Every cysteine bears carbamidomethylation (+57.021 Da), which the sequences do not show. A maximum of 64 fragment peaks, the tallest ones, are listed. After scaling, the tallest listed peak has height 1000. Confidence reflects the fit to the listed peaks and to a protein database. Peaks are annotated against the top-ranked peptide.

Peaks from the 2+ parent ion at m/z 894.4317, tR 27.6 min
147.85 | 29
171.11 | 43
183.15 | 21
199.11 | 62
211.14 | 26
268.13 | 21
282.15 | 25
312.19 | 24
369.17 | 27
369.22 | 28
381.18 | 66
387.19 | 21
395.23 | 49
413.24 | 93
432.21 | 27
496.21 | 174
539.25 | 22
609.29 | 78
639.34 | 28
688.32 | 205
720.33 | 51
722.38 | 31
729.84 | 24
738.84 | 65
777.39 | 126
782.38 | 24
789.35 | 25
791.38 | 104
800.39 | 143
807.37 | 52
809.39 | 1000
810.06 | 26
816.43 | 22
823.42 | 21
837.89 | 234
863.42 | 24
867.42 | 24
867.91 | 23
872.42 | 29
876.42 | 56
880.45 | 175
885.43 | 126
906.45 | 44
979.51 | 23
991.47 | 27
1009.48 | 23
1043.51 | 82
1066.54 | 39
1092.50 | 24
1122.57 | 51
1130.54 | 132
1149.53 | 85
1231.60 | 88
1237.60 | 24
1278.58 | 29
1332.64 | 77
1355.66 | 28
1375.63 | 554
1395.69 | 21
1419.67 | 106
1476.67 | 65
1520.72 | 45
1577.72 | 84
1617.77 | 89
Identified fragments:
  720.33 y7
  807.37 y8 +S
  906.45 y9 +V
  1092.50 y11 +GE
  1149.53 y12 +G
  1278.58 y13 +E
  1375.63 y14 +P
  688.32 y14²⁺
  1476.67 y15 +T
  738.84 y15²⁺
  1577.72 y16 +T
  789.35 y16²⁺
  837.89 y17²⁺ +P
  211.14 b2 +LP
  312.19 b3 +T
  413.24 b4 +T
  639.34 b6 +PE
  729.84 y15-H2O²⁺
  395.23 b4-H2O
  183.15 a2
  885.43 precursor-H2O²⁺
Possible sequences:
* LPTTPEGGEVSGSGSAWR (confidence 99%)
Chemical formula: C76H118N22O28
Calculated monoisotopic mass: 1786.8486 Da
From protein: Oligopeptide transport system permease protein OppC (oppC2, A0A0D8FYW6)
Observed mass: 1786.849 Da
Termini: one end was not made by the enzyme
Residues the ladder does not order: G8-E9, G12-R18

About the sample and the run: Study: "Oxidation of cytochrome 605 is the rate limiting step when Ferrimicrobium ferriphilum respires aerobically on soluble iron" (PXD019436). Sampled organism(s): Ferrimicrobium acidiphilum DSM 19497. Sample details: strain: DSM 19497; material: cells. Digest: trypsin. Which instrument and fragmentation? Orbitrap Fusion and HCD.